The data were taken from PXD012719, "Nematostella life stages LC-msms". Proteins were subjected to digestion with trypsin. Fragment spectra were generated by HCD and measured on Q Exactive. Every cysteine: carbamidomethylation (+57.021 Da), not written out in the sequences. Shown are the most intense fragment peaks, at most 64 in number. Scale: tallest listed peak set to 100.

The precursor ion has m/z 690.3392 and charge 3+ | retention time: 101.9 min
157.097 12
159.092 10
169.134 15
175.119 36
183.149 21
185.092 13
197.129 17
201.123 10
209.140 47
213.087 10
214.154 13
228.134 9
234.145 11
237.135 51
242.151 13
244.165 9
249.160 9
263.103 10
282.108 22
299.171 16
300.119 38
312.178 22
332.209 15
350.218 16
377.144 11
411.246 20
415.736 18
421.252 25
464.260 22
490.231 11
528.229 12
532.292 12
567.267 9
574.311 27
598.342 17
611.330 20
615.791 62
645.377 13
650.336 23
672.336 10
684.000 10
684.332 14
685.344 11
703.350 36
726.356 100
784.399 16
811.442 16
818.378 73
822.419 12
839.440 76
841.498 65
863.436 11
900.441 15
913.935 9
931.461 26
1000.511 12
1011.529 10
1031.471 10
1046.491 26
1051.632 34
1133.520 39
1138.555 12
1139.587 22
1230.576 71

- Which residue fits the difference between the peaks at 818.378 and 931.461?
  Observed difference: 113.083. Matching residue: leucine or isoleucine (L/I). Residue mass: 113.084.

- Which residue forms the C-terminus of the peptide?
  R = arginine.

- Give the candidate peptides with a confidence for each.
  HVINFDLPSDIDEYVHR
Assignment confidence: very strong, 99%
Competing matches: -

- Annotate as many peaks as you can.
  y1 175.12 | y2 312.18 | y3 411.25 | y4 574.31 | y5 703.35 | y6 818.38 | y7 931.46 | y8 1046.49 | y9 1133.52 | y9^2 567.27 | y10 1230.58 | y10^2 615.79 | y11^2 672.34 | b2 237.14 | b3 350.22 | b4 464.26 | b5 611.33 | b6 726.36 | b7 839.44 | b10 1138.56 | y5-H2O 685.34 | b3-H2O 332.21 | b7-NH3 822.42 | a2 209.14 | a7 811.44 | parent-H2O^3 684.33 | internal PS-CO 157.10 | internal PS 185.09 | internal IN 228.13 | internal FD 263.10 | internal PSD-H2O 282.11 | internal PSD 300.12 | internal NFD 377.14 | internal INFD 490.23 | internal PSDID 528.23
Probably mixed in: QGLLFTEQTPIPVLCKPK [z=3] - y2 244.17 | b3 299.17 | y4 532.29 | y5 645.38 | y7 841.50 | y9 1051.63